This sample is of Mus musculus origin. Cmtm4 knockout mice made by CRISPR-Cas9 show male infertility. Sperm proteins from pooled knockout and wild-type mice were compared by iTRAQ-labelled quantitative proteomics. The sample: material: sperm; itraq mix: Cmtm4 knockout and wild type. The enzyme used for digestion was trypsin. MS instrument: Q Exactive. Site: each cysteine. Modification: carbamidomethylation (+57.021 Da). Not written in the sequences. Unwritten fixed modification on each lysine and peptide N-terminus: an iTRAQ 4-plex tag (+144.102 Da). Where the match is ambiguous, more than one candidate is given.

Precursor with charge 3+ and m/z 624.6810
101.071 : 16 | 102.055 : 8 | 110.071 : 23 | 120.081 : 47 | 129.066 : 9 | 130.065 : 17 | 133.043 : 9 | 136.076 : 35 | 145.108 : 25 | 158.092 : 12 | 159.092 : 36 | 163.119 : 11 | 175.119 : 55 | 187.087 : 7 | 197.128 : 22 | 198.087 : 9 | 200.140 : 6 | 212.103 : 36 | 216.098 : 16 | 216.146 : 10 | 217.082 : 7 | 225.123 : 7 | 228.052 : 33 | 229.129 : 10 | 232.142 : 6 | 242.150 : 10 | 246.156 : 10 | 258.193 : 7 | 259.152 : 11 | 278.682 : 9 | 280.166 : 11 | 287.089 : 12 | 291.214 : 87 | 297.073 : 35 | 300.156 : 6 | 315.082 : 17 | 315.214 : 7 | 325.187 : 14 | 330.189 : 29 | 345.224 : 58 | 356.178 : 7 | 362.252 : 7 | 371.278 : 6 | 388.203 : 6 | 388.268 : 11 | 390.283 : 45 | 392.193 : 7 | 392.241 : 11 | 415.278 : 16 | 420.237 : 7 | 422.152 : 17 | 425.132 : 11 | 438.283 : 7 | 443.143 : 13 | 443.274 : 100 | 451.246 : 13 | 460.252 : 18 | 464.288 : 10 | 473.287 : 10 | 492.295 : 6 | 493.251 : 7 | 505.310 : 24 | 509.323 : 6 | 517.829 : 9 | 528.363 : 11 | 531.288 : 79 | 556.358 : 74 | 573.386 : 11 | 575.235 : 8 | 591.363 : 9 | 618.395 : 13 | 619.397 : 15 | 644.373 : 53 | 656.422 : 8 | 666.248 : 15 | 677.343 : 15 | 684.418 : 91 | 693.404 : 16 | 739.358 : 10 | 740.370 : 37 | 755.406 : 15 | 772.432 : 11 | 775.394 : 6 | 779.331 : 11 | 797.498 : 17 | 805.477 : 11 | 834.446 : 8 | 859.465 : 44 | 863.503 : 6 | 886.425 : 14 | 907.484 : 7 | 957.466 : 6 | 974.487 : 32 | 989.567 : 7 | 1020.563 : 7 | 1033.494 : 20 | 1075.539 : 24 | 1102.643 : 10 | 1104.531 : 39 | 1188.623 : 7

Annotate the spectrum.
immonium Q: 101.07
tag ion: 145.11
y1-NH3: 158.09
y1: 175.12
y2-NH3: 229.13
y2: 246.16
b1: 259.15
int(IAD): 300.16
b2: 330.19
y3: 345.22
a3: 415.28
b3: 443.27
y4: 460.25
a4: 528.36
y5: 531.29
b4: 556.36
y6: 644.37
a5: 656.42
b5: 684.42
y7-NH3: 755.41
y7: 772.43
b6: 797.50
y8: 859.47
y9-NH3: 957.47
y9: 974.49
y10: 1075.54
y11: 1188.62

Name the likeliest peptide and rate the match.
NALLQLTDSQIADVAR [confident]

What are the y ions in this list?
y1, y2, y3, y4, y5, y6, y7, y8, y9, y10 and y11.

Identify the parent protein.
U5 small nuclear ribonucleoprotein 200 kDa helicase (Snrnp200, Q6P4T2), residues 1994 to 2009.